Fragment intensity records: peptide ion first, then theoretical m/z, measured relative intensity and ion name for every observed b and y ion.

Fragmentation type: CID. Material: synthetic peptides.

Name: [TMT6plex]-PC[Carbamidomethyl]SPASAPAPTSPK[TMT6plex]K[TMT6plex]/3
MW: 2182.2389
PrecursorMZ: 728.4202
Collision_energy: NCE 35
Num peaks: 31
327.2230 4 b1
376.2757 16 y1
415.7968 22 y3^2
459.3128 32 y4^2
487.2536 12 b2
558.3631 100 y6^2
574.2856 24 b3
593.8817 14 y7^2
642.4080 76 y8^2
671.3384 24 b4
721.4426 14 y10^2
733.5336 2 y2
742.3755 6 b5
756.9611 6 y11^2
805.4875 36 y12^2
829.4075 16 b6
830.5864 28 y3
849.0035 10 y13^2
900.4446 46 b7
904.4925 8 b14^2
917.6184 24 y4
929.0189 6 y14^2
997.4974 4 b8
1018.6661 4 y5
1068.5345 34 b9
1115.7189 28 y6
1186.7560 4 y7
1266.6350 4 b11
1283.8087 14 y8
1353.6670 2 b12
1354.8458 6 y9

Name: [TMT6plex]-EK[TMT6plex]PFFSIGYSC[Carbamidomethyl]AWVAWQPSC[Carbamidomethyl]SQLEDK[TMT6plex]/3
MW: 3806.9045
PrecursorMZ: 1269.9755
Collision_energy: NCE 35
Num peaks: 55
376.2757 7 y1
491.3027 1 y2
554.7789 2 y7^2
620.3453 2 y3
646.8214 10 y9^2
654.3918 2 b7^2
710.8506 4 y10^2
716.4707 2 b2
733.4293 4 y4
764.4342 1 b9^2
803.8903 2 y11^2
807.9503 2 b10^2
839.4088 4 y12^2
861.4879 4 y5
887.9656 5 b11^2
888.9431 5 y13^2
923.4841 12 b12^2
948.5200 7 y6
960.5919 4 b4
981.9827 4 y14^2
1016.5238 37 b13^2
1017.5013 11 y15^2
1066.0580 73 b14^2
1097.5166 4 y16^2
1101.5765 73 b15^2
1107.6603 7 b5
1108.5505 5 y7
1141.0326 5 y17^2
1194.6923 63 b6
1195.5826 16 y8
1222.5642 31 y18^2
1251.0750 17 y19^2
1258.6455 40 b17^2
1292.6354 100 y9
1307.1719 2 b18^2
1307.7764 7 b7
1351.1331 5 y21^2
1364.7979 4 b8
1420.6940 22 y10
1424.6672 2 y22^2
1430.7032 5 b20^2
1474.2192 4 b21^2
1527.8612 6 b9
1546.7278 4 y24^2
1594.7905 5 b23^2
1606.7733 20 y11
1614.8932 4 b10
1659.3119 9 b24^2
1677.8104 31 y12
1716.8253 12 b25^2
1725.3568 2 y25^2
1774.9238 1 b11
1776.8788 9 y13
1845.9609 4 b12
1962.9581 1 y14

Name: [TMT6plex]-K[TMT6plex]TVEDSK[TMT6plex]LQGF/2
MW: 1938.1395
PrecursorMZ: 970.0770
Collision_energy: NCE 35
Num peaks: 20
516.3105 2 b5^2
559.8265 5 b6^2
587.4281 19 b1
688.4758 6 b2
738.4554 37 b7^2
787.5442 8 b3
794.9975 40 b8^2
821.5082 6 y5
859.0268 75 b9^2
887.5375 46 b10^2
908.5403 91 y6
916.5868 21 b4
1023.5672 14 y7
1031.6138 100 b5
1118.6458 3 b6
1152.6099 8 y8
1251.6782 6 y9
1352.7260 16 y10
1475.9037 1 b7
1588.9877 1 b8

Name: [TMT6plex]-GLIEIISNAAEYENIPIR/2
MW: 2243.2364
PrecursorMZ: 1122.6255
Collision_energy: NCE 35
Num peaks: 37
385.2558 21 y3
400.2757 27 b2
498.3398 9 y4
513.3598 34 b3
552.7878 3 y9^2
588.3064 1 y10^2
612.3828 25 y5
642.4024 100 b4
688.8439 3 y12^2
741.4254 12 y6
745.3859 3 y13^2
755.4865 79 b5
801.9279 6 y14^2
866.4492 4 y15^2
868.5705 58 b6
904.4887 54 y7
922.9913 4 y16^2
955.6025 28 b7
979.5333 6 y17^2
1033.5312 28 y8
1069.6455 43 b8
1104.5684 61 y9
1140.6826 22 b9
1175.6055 25 y10
1211.7197 16 b10
1289.6484 30 y11
1340.7623 30 b11
1376.6804 100 y12
1489.7645 67 y13
1503.8257 9 b12
1602.8486 37 y14
1632.8682 15 b13
1731.8912 34 y15
1746.9111 10 b14
1844.9752 15 y16
1859.9952 19 b15
1958.0593 1 y17

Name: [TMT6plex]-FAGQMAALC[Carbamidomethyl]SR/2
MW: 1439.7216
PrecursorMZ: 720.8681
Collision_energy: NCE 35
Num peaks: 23
262.1510 5 y2
303.6550 10 y5^2
377.2386 90 b1
404.6938 5 y7^2
422.1816 14 y3
448.2757 38 b2
497.2339 14 y9^2
505.2972 29 b3
532.7524 10 y10^2
535.2657 19 y4
606.3028 52 y5
633.3558 57 b4
677.3399 100 y6
764.3962 43 b5
808.3804 33 y7
835.4333 48 b6
906.4705 62 b7
936.4390 19 y8
993.4604 71 y9
1019.5546 52 b8
1064.4976 100 y10
1179.5852 14 b9
1266.6172 33 b10

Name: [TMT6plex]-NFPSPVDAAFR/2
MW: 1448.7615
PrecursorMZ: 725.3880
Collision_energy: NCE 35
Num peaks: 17
344.2131 26 b1
393.2245 3 y3
464.2616 100 y4
491.2816 41 b2
553.7851 2 y10^2
579.2885 6 y5
588.3343 2 b3
675.3663 19 b4
775.4097 8 y7
862.4418 6 y8
871.4875 6 b6
959.4945 72 y9
986.5145 81 b7
1057.5516 5 b8
1106.5629 17 y10
1128.5887 11 b9
1275.6571 10 b10

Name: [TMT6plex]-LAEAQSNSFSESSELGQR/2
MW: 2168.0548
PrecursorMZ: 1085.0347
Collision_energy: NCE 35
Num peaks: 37
343.2543 22 b1
360.1990 11 y3
414.2914 30 b2
473.2831 50 y4
543.3340 100 b3
570.2700 4 y10^2
602.3256 7 y5
614.3711 51 b4
670.8075 2 y12^2
689.3577 15 y6
714.3235 12 y13^2
742.4297 58 b5
776.3897 75 y7
778.3528 6 y14^2
829.4617 25 b6
878.3926 1 y16^2
905.4323 22 y8
913.9112 9 y17^2
943.5046 46 b7
992.4644 38 y9
1030.5366 31 b8
1139.5327 17 y10
1177.6051 28 b9
1226.5648 27 y11
1264.6371 14 b10
1340.6077 29 y12
1393.6797 45 b11
1427.6398 66 y13
1480.7117 9 b12
1555.6984 28 y14
1567.7438 11 b13
1626.7355 75 y15
1696.7864 25 b14
1755.7780 12 y16
1809.8704 24 b15
1826.8152 43 y17
1994.9504 20 b17

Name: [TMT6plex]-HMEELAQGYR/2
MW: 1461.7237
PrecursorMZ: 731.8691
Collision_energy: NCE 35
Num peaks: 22
338.1823 4 y2
367.2291 44 b1
395.2037 10 y3
435.2231 15 b5^2
470.7416 12 b6^2
498.2696 25 b2
523.2623 13 y4
534.7709 8 b7^2
563.2816 28 b8^2
594.2994 22 y5
627.3122 55 b3
644.8133 7 b9^2
707.3835 59 y6
756.3548 56 b4
836.4261 52 y7
869.4388 35 b5
940.4760 35 b6
965.4687 46 y8
1068.5345 28 b7
1096.5092 100 y9
1125.5560 13 b8
1288.6194 23 b9

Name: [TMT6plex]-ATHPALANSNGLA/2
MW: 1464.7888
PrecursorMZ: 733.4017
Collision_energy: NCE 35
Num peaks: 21
301.2073 2 b1
402.2550 5 b2
410.7476 5 b6^2
446.2661 5 b7^2
503.2876 14 b8^2
539.3139 33 b3
546.8036 14 b9^2
575.2784 5 y6
583.3016 5 y12^2
603.8251 21 b10^2
632.3358 100 b11^2
636.3667 7 b4
646.3155 16 y7
688.8778 70 b12^2
707.4038 16 b5
820.4879 19 b6
830.4366 2 y9
891.5250 19 b7
927.4894 26 y10
1005.5679 9 b8
1092.6000 2 b9

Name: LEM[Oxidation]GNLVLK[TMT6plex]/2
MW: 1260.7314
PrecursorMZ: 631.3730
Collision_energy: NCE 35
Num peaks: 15
376.2757 53 y1
390.1693 2 b3
447.1908 2 b4
489.3598 100 y2
510.3097 14 y7^2
561.2337 7 b5
574.8310 9 y8^2
588.4282 90 y3
674.3178 21 b6
701.5123 17 y4
773.3862 25 b7
815.5552 5 y5
872.5767 12 y6
886.4703 14 b8
1019.6121 3 y7